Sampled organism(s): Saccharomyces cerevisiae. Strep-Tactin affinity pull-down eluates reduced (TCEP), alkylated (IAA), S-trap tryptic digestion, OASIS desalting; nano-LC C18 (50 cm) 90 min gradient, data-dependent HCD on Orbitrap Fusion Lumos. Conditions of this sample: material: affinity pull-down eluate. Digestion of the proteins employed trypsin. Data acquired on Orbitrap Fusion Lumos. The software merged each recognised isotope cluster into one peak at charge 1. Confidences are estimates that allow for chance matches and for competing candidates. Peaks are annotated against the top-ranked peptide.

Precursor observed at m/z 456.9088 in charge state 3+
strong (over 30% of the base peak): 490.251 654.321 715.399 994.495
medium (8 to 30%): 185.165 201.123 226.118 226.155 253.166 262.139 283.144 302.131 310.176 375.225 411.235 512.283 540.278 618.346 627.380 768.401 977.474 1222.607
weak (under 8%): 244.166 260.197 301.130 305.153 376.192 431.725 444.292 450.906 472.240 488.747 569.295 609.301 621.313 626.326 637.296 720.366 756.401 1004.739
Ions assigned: 262.139 y2; 375.225 y3; 490.251 y4; 618.346 y5; 715.399 y6; 411.235 b3; 540.278 b4; 654.321 b5; 376.192 b6²⁺; 994.495 b8; 1222.607 b10; 472.240 y4-H2O; 637.296 b5-NH3; 431.725 b7-NH3²⁺; 977.474 b8-NH3; 488.747 b8-H2O²⁺; 512.283 a4; 626.326 a5; 450.906 precursor-H2O³⁺; 226.155 int(PK); 569.295 int(PKDLD)
Putative peptide: (+26)-LRDENPKDLDK
P(correct): 80%
Measured neutral mass: 1367.705 Da